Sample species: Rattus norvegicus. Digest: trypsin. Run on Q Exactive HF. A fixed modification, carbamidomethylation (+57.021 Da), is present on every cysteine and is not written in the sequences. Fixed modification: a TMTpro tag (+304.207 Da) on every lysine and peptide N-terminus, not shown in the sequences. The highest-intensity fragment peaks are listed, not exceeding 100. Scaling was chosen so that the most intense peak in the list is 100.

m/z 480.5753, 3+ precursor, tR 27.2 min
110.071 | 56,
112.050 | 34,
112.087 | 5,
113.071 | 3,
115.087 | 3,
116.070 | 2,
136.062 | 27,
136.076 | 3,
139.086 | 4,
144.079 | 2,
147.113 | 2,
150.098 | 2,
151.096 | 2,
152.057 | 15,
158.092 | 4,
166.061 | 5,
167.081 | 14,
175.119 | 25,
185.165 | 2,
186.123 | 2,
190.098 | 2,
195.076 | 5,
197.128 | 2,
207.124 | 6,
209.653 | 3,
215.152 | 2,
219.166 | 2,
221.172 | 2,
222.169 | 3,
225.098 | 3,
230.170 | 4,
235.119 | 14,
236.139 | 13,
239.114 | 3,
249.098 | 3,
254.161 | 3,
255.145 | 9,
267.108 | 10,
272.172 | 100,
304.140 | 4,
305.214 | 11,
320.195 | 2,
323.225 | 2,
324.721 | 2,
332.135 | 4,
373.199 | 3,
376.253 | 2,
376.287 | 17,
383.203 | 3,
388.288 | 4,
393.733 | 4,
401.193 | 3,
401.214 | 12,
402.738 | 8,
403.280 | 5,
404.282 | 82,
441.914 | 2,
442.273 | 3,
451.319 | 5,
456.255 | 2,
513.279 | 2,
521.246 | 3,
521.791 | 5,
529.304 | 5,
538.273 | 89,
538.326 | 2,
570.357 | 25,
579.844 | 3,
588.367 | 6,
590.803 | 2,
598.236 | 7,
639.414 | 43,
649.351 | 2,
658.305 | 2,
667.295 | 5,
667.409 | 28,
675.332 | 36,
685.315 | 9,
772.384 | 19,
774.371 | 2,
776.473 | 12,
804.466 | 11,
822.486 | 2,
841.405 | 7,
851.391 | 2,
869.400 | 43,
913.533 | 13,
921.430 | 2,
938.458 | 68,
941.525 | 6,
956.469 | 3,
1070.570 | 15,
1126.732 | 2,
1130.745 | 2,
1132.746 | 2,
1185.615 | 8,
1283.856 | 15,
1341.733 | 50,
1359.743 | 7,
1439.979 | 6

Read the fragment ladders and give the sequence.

Charge 3+ and m/z 480.5753 put the neutral mass of the precursor at 1438.704 Da.

Starting from water plus a proton (19.018), the y series reads from the C-terminus:
y1 175.119: +156.101 = R
y2 272.172: +97.053 = P
y3 401.214: +129.042 = E
y4 538.273: +137.059 = H
y5 675.332: +137.059 = H
y6 772.384: +97.052 = P
Step from the final y ion to the whole peptide (MH+): 667.33 = a stretch of undetermined residues

The steps fix [667.33]PHHEPR, where a mass stands for residues that they leave open.

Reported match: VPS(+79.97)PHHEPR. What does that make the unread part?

(+304.21)-VPS(+79.97) accounts for the 667.33 gap (calc. 667.327).
Total: 1438.704 Da calculated, 1438.704 Da from the precursor.

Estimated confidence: 0.99
Marked peaks:
imm H 110.071
imm R-NH3 112.087
y1-NH3+ 158.092
y1+ 175.119
int(PH-CO) 207.124
int(PH) 235.119
int(HE-CO) 239.114
int(HE-H2O) 249.098
y2-H2O+ 254.161
y2-NH3+ 255.145
int(HE) 267.108
y2+ 272.172
whole tag 305.214
a1+ 376.287
y3-H2O+ 383.203
y3+ 401.214
b5-H3PO4++ 402.738
b1+ 404.282
y4-NH3+ 521.246
y4+ 538.273
b3-H3PO4+ 570.357
y5-NH3+ 658.305
b4-H3PO4+ 667.409
y5+ 675.332
y6+ 772.384
b5-H3PO4+ 804.466
y7-H3PO4+ 841.405
y8-H3PO4+ 938.458
b6-H3PO4+ 941.525
b7-H3PO4+ 1070.570